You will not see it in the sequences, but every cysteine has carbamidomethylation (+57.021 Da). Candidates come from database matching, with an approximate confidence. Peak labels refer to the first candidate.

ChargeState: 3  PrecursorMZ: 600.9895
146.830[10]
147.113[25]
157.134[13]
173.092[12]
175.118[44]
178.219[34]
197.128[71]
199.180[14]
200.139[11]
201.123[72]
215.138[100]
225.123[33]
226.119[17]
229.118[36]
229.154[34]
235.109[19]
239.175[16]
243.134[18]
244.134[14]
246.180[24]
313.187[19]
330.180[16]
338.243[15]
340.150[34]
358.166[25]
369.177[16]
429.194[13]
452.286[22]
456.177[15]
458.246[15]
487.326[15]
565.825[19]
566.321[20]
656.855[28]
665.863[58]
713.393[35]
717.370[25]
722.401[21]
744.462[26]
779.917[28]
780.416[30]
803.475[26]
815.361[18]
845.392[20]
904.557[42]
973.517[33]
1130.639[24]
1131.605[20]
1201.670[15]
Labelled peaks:
a2 215.14
internal-SL 201.12
y12^2+ 665.86
internal-LD 229.12
y13-H2O^2+ 713.39
y2-NH3 229.15
b3-H2O 340.15
b2-H2O 225.12
y14^2+ M+1 780.42
y12-H2O^2+ 656.86
y14^2+ 779.92
y6 744.46
y1 147.11
b3 358.17
y10 1130.64
y2 246.18
y13^2+ 722.40
y10^2+ 565.83
b2 243.13
y4 487.33
y11 1201.67
Match: ELDLEAADSLKELQVK, 0.99
PTMs: none; Molecular formula: C78H133N19O29; Precursor error: -2.8 ppm; Share of listed intensity explained: 53%; Bond coverage: 9 of 15; Organism: Homo sapiens; Neutral mass: 1799.947 Da

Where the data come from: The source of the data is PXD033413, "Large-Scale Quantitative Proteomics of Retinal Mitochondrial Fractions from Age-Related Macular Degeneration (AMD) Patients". Organism of origin: Homo sapiens. Experimental condition: material: retinal pigment epithelium, organelle-enriched fraction; clinical group: early AMD (Minnesota Grading System stage 2). Proteolytic enzyme: trypsin. Which instrument? Orbitrap Fusion Lumos.